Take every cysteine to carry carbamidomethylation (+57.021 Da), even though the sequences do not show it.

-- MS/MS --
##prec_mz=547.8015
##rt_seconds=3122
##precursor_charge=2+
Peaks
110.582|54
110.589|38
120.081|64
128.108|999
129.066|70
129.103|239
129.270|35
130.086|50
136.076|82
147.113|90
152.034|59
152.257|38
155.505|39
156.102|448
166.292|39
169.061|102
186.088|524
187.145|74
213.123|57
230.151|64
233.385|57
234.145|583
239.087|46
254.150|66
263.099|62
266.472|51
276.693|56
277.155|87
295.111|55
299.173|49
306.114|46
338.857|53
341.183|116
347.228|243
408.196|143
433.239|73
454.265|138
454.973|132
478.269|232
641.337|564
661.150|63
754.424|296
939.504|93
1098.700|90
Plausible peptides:
  [Acetyl]-IGQLYMISK (0.99)
Modified residues: acetylation on the N-terminus; Chemical formula: C50H83N11O14S; Calculated mass: 1093.5842 Da; Bonds covered: 8 of 8; Taxon: Homo sapiens
Assignments:
128.108  a1
234.145  y2
641.337  y5
186.088  internal GQ
156.102  b1
754.424  y6
347.228  y3
129.103  y1-H2O
478.269  y4
408.196  internal LYM
454.265  b4
341.183  b3
939.504  y8
147.113  y1
277.155  internal LY
136.076  Imm-Y
213.123  b2
295.111  internal YM
130.086  y1-NH3
299.173  internal GQL

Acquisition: The sample was prepared from Homo sapiens. Proteins were cut into peptides with trypsin. Frag. method: HCD.